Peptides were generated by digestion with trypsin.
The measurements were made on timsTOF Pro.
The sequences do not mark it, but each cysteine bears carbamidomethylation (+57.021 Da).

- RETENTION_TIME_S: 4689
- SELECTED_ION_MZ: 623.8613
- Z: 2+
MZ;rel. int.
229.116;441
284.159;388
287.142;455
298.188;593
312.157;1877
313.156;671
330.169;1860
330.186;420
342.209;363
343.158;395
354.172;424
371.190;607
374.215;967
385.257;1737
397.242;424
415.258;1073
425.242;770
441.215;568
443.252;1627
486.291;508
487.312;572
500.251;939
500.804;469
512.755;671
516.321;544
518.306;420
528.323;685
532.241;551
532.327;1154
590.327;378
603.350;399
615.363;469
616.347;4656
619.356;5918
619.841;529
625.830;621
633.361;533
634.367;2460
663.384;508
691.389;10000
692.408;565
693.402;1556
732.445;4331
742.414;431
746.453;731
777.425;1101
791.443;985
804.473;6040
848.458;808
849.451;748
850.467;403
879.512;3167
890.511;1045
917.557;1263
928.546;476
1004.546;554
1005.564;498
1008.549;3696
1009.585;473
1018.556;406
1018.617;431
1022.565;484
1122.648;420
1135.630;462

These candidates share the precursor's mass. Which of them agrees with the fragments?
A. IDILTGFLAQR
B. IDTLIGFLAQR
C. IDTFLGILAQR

B, IDTLIGFLAQR.

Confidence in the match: very high
Annotated peaks: b2 = 229.116; b3-H2O = 312.157; b3 = 330.169; y3 = 374.215; a4 = 415.258; b4-H2O = 425.242; b4 = 443.252; y9-H2O²⁺ = 500.804; y5 = 634.367; y6 = 691.389; b7-H2O = 742.414; y7 = 804.473; y8 = 917.557